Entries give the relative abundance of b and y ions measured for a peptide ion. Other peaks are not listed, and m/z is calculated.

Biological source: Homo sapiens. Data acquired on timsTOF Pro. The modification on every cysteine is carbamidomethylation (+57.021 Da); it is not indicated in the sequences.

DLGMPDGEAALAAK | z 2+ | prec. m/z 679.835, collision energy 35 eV
229.1183/443 b2
286.1397/183 b3
417.1802/251 b4
514.2330/381 b5
544.3453/272 y6
673.3879/189 y7
730.4094/192 y8
845.4363/235 y9
942.4891/1000 y10
1130.5510/65 y12

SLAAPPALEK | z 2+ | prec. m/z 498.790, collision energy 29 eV
276.1554/390 y2
389.2395/536 y3
460.2766/232 y4
537.3031/708 b6
608.3402/1000 b7
721.4243/760 b8
850.4669/224 b9

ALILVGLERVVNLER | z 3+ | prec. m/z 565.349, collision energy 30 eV
298.2125/383 b3
411.2966/507 b4
417.2456/313 y3
531.2885/348 y4
564.3302/682 y9 2+
592.8409/950 y10 2+
630.3569/403 y5
642.3751/388 y11 2+
698.9172/1000 y12 2+
729.4254/408 y6
755.4592/721 y13 2+
812.0012/498 y14 2+
965.6143/428 b9